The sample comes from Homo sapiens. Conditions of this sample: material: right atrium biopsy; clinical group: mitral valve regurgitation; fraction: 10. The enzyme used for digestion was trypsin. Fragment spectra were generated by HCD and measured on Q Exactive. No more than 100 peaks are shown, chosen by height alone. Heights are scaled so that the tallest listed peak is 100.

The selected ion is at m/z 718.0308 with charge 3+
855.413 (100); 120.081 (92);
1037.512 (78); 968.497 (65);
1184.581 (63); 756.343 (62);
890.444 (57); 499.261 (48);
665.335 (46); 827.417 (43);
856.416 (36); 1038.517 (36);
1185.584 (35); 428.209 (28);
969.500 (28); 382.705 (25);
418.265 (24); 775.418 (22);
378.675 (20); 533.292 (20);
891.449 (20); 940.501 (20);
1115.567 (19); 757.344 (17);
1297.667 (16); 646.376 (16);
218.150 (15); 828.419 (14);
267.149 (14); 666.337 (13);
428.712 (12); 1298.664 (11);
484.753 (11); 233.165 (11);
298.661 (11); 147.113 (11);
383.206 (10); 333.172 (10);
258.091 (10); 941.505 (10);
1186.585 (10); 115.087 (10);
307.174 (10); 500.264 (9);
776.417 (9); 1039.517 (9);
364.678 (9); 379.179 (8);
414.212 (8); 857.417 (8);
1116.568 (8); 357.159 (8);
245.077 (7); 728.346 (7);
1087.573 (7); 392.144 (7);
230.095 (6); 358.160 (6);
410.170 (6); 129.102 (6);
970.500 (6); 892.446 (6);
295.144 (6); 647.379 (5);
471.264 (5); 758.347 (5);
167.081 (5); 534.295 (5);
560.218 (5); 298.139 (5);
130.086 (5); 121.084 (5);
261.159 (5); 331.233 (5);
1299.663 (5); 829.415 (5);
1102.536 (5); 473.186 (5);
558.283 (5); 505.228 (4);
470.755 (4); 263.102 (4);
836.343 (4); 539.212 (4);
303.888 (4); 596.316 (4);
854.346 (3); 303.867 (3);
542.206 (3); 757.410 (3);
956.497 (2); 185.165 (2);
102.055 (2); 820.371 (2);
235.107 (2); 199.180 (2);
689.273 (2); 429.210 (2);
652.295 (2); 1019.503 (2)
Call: ARQ(+0.98)AAPC(+57.02)VLFFDELDSIAK
Certainty: very likely
Mods: deamidation on Q3 and carbamidomethylation on C7
Intensity explained: 86%
Bond coverage: 14 of 18
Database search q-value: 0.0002
From protein: Transitional endoplasmic reticulum ATPase (VCP, P55072)
Residues: 566-584
Fragment matches: 147.113 = y1, 218.150 = y2, 331.233 = y3, 418.265 = y4, 533.292 = y5, 267.149 = y5²⁺, 646.376 = y6, 775.418 = y7, 890.444 = y8, 1037.512 = y9, 1184.581 = y10, 1297.667 = y11, 827.417 = y14²⁺, 499.261 = b5, 596.316 = b6, 298.661 = b6²⁺, 756.343 = b7, 378.675 = b7²⁺, 855.413 = b8, 428.209 = b8²⁺, 968.497 = b9, 484.753 = b9²⁺, 1115.567 = b10, 558.283 = b10²⁺, 129.102 = y1-H2O, 130.086 = y1-NH3, 757.410 = y7-H2O, 1019.503 = y9-H2O, 471.264 = a5, 728.346 = a7, 940.501 = a9, 1087.573 = a10, 230.095 = internal PC(+57.02)-CO, 233.165 = internal LF-CO, 235.107 = internal FD-CO, 245.077 = internal DE, 258.091 = internal PC(+57.02), 261.159 = internal LF, 263.102 = internal FD, 295.144 = internal FF, 357.159 = internal PC(+57.02)V, 358.160 = internal DEL, 392.144 = internal FDE, 410.170 = internal FFD, 473.186 = internal DELD, 505.228 = internal FDEL, 539.212 = internal FFDE, 102.055 = immonium E, 120.081 = immonium F, 121.084 = immonium F+i, 379.179 = b7²⁺+i, 428.712 = b8²⁺+i, 429.210 = b8²⁺+2i, 500.264 = b5+i, 534.295 = y5+i, 647.379 = y6+i, 757.344 = b7+i, 758.347 = b7+2i, 776.417 = y7+i, 856.416 = b8+i, 857.417 = b8+2i, 891.449 = y8+i, 892.446 = y8+2i, 941.505 = a9+i, 969.500 = b9+i, 970.500 = b9+2i, 1038.517 = y9+i, 1039.517 = y9+2i, 1116.568 = b10+i, 1185.584 = y10+i, 1186.585 = y10+2i, 1298.664 = y11+i, 1299.663 = y11+2i